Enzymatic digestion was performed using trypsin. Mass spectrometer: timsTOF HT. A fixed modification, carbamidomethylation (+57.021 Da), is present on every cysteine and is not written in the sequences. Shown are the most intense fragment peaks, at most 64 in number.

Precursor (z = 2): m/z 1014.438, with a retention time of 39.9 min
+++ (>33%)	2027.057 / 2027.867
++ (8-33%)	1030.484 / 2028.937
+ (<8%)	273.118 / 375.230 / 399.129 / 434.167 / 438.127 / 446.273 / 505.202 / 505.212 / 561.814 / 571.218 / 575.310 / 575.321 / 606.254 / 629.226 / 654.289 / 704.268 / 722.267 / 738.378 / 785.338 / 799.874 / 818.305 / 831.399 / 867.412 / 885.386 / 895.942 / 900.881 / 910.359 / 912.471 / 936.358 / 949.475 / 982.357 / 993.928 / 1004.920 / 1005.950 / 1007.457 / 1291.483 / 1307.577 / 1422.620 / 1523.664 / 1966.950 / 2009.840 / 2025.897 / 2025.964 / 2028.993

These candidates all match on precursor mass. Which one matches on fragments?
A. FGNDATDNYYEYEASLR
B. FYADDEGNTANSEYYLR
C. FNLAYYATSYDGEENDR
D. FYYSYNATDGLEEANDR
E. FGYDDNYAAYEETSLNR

The answer is FGNDATDNYYEYEASLR, option A.

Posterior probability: 0.99
Peak identities: 375.230 -> y3, 446.273 -> y4, 575.310 -> y5, 738.378 -> y6, 867.412 -> y7, 1030.484 -> y8, 1307.577 -> y10, 654.289 -> y10++, 1422.620 -> y11, 1523.664 -> y12, 434.167 -> b4, 505.202 -> b5, 606.254 -> b6, 818.305 -> b8-NH3, 2027.867 -> parent